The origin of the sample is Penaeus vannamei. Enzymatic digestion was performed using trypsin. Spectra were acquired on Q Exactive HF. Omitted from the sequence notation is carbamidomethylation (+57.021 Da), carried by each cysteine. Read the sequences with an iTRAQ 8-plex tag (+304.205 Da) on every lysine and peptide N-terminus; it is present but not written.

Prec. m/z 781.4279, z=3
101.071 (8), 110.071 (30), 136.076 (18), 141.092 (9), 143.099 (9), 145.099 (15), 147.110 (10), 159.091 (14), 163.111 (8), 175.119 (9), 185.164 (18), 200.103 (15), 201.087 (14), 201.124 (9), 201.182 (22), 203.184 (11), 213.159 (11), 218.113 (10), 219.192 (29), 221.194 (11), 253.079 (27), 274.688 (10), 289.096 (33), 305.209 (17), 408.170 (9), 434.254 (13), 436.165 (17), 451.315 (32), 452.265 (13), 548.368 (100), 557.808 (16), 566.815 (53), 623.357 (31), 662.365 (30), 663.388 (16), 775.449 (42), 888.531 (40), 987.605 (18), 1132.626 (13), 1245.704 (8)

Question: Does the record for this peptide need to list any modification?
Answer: Yes, modified as follows: oxidation on M10.

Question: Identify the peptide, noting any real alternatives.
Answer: ELDLIVEDTM(+15.99)TVDPK [secure, 99%]

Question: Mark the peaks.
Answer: 274.688 -> y2²⁺ | 305.209 -> cleaved tag | 434.254 -> b1 | 451.315 -> y1 | 548.368 -> y2 | 662.365 -> b3 | 663.388 -> y3 | 775.449 -> b4 | 888.531 -> b5 | 987.605 -> b6